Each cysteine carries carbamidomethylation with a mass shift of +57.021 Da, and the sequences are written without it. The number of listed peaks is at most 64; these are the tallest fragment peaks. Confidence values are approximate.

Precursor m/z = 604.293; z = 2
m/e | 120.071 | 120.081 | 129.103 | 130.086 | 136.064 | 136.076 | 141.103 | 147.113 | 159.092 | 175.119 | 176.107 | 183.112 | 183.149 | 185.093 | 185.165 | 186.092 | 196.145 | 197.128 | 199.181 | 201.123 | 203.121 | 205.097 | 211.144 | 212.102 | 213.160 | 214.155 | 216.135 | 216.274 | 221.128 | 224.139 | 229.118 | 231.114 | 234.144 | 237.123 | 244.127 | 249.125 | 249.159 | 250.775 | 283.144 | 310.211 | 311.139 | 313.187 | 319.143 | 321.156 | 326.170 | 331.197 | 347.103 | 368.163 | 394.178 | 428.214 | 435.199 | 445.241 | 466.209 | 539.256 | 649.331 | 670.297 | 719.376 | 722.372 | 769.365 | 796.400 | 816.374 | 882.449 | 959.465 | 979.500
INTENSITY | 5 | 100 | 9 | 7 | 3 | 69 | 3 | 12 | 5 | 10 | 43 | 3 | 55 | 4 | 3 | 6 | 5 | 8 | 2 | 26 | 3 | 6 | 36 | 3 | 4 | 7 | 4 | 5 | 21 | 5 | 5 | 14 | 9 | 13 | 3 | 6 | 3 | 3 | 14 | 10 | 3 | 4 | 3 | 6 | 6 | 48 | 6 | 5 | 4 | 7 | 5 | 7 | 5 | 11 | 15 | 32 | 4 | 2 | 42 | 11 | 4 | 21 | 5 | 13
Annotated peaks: y1 +K at 147.113 | y2 +S at 234.144 | y3 +P at 331.197 | y4 +N at 445.241 | y6 +GF at 649.331 | y7 +F at 796.400 | y8 +Y at 959.465 | b2 +FT at 249.125 | y1-H2O at 129.103 | y1-NH3 at 130.086 | y2-H2O at 216.135 | y3-H2O at 313.187 | y4-NH3 at 428.214 | b2-H2O at 231.114 | b3-H2O at 394.178 | a2 at 221.128 | int(PS) at 185.093 | int(FG) at 205.097 | int(NP) at 212.102 | int(YF-CO) at 283.144 | int(YF) at 311.139 | int(GFN) at 319.143 | int(YFG) at 368.163 | int(FGFN) at 466.209 | imm F at 120.081 | imm Y at 136.076
Best hit: FTYFGFNPSK (99%)
Molecular formula: C60H78N12O15; Share of listed intensity explained: 48%; Backbone bonds with an ion: 7 of 9; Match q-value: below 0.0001; Protein match: Conjugal transfer protein (pilX9, B1VJ54); Position in protein: 222-231; Protein's organism: Proteus mirabilis; Measured neutral mass: 1206.571 Da

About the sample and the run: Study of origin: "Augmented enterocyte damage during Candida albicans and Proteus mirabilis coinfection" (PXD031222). The study's record names Candida albicans and Proteus mirabilis HI4320. The sample: strain: HI4320; medium: KBM cell culture medium; treatment: none (unconditioned medium); time: 5 h. Peptides were generated by digestion with trypsin. What were the spectra measured on? Q Exactive HF.